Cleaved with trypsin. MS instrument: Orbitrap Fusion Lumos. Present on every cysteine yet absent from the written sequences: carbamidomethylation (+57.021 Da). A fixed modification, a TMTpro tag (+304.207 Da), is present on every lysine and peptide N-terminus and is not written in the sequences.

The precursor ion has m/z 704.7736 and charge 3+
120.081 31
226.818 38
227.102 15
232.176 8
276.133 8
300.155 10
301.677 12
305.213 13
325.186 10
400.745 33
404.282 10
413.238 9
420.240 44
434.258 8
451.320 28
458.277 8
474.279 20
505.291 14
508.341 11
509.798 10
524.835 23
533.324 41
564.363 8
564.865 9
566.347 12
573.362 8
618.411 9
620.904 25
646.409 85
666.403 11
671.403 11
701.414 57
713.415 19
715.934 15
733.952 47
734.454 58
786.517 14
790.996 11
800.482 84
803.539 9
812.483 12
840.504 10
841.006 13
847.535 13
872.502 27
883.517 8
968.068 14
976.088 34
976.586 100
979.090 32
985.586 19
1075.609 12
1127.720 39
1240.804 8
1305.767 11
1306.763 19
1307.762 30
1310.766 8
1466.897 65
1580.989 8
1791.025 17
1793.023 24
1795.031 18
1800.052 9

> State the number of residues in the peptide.
13 amino acid residues.

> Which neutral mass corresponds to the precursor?
That works out to 2111.299 Da: (m/z − 1.00728) × 3.

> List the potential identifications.
1. DLLPELPVQPVRK - 0.99

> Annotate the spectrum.
451.32 -> y1, 803.54 -> y4, 1127.72 -> y7, 564.36 -> y7++, 1240.80 -> y8, 620.90 -> y8++, 1466.90 -> y10, 733.95 -> y10++, 420.24 -> b1, 533.32 -> b2, 646.41 -> b3, 872.50 -> b5, 985.59 -> b6, 786.52 -> y4-NH3, 618.41 -> a3, 325.19 -> internal PVQ, 305.21 -> cleaved tag, 564.87 -> y7++ isotope, 734.45 -> y10++ isotope

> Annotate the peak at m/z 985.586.
The signal at m/z 985.586 is annotated b6: the first 6 residues (DLLPEL), charge 1+.